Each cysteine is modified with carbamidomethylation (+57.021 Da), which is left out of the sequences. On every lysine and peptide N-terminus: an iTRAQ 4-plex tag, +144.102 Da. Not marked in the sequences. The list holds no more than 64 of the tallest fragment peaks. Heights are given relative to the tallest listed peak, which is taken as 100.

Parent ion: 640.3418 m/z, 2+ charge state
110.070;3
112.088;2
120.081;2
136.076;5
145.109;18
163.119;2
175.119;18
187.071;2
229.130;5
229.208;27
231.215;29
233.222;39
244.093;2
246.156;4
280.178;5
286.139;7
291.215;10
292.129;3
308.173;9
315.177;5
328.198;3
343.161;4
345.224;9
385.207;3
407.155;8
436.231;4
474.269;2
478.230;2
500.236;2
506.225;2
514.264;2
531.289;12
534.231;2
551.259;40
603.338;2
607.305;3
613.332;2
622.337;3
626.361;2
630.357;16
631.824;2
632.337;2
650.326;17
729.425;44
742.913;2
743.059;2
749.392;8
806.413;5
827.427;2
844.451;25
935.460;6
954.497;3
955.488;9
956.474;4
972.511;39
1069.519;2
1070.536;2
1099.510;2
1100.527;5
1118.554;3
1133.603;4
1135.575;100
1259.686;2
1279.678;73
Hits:
* YQDVVGEVAR (0.99)
Bond coverage: 9 of 9; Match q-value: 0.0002; Precursor neutral mass: 1278.669 Da
Identified fragments: 112.088 imm. R-NH3, 136.076 imm. Y, 145.109 cleaved tag, 175.119 y1, 187.071 int GE, 229.130 y2-NH3, 244.093 int QD, 246.156 y2, 280.178 a1, 286.139 int VGE, 308.173 b1, 328.198 y3-NH3, 343.161 int QDV, 345.224 y3, 385.207 int VVGE, 436.231 b2, 474.269 y4, 514.264 y5-NH3, 531.289 y5, 534.231 b3-NH3, 551.259 b3, 613.332 y6-NH3, 630.357 y6, 631.824 precursor-NH3 2+, 650.326 b4, 729.425 y7, 749.392 b5, 806.413 b6, 827.427 y8-NH3, 844.451 y8, 935.460 b7, 954.497 y9-H2O, 955.488 y9-NH3, 972.511 y9, 1279.678 precursor

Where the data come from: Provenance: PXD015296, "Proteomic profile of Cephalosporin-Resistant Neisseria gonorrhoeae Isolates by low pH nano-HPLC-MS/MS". Sample organism: Neisseria gonorrhoeae. The study compares the whole-cell proteomes of three extended-spectrum cephalosporin-resistant Neisseria gonorrhoeae clinical isolates with the susceptible reference strain ATCC 49226 to explore resistance mechanisms. All four strains were labelled with iTRAQ 4plex, mixed, and fractionated by high-pH reversed-phase chromatography before low-pH nano-LC-MS/MS. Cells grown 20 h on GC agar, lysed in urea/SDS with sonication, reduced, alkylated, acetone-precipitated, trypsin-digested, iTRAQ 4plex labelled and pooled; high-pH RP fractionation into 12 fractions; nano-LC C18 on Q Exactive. Recorded for this sample: material: cells; medium: GC agar; time: 20 h growth; extract: whole-cell lysate, tryptic peptides; itraq channels: reference strain ATCC 49226 (114) and three cephalosporin-resistant clinical isolates (115, 116, 117). Digestion of the proteins employed trypsin. Data acquired on Q Exactive.